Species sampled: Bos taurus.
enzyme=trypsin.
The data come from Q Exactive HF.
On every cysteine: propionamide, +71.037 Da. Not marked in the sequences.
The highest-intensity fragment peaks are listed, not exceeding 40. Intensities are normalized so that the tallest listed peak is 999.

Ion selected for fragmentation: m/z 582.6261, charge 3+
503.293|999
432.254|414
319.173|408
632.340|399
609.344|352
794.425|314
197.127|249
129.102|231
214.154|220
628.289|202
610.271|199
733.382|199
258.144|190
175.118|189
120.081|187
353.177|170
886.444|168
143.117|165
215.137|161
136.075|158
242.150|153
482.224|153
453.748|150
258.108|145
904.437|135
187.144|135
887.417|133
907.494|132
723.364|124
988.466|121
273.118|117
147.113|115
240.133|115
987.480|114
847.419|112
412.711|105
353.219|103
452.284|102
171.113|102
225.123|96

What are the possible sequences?
QIQEEITGNTEALSGR 0.99

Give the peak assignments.
175.118 [y1], 319.173 [y3], 432.254 [y4], 503.293 [y5], 632.340 [y6], 733.382 [y7], 847.419 [y8], 904.437 [y9], 242.150 [b2], 628.289 [b5], 886.444 [y9-H2O], 887.417 [y9-NH3], 987.480 [y10-H2O], 988.466 [y10-NH3], 225.123 [b2-NH3], 353.177 [b3-NH3], 482.224 [b4-NH3], 610.271 [b5-H2O], 723.364 [b6-H2O], 214.154 [a2], 187.144 [int. IT-CO], 197.127 [int. IT-H2O], 215.137 [int. IT], 240.133 [int. LSG-H2O], 258.108 [int. QE], 258.144 [int. LSG], 273.118 [int. TGN]

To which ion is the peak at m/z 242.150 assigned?
That peak, m/z 242.150, is b2: the first 2 residues (QI), charge 1+.